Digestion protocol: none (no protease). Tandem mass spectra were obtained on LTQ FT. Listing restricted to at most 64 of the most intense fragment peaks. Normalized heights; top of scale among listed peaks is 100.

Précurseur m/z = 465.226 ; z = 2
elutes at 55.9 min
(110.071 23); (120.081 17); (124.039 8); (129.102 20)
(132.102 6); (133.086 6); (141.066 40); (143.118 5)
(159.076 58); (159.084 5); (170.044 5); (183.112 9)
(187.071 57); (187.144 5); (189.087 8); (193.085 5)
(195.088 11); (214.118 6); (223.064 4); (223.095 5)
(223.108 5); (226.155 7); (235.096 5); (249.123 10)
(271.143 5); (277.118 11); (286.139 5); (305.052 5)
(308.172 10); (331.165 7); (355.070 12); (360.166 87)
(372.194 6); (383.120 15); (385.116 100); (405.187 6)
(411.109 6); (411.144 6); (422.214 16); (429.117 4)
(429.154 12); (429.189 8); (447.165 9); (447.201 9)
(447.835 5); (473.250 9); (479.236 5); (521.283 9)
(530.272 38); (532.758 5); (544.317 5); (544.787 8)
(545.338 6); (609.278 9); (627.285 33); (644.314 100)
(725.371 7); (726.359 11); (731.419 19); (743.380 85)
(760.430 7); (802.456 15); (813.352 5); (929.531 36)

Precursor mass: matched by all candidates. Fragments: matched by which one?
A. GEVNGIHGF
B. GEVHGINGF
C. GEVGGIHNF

A, that is, GEVNGIHGF. The counts of b and y ions that match are 9 for A, 6 for B and 6 for C.

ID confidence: firm, 99%
Marked peaks: Imm-H 110.071 | Imm-F 120.081 | a2 159.076 | b2 187.071 | internal-HG 195.088 | internal-VN 214.118 | y2 223.108 | b3 286.139 | internal-GIH 308.172 | y3 360.166 | y7++ 372.194 | internal-NGIH 422.214 | y4 473.250 | y5 530.272 | y6-NH3 627.285 | y6 644.314 | y7-NH3 726.359 | y7 743.380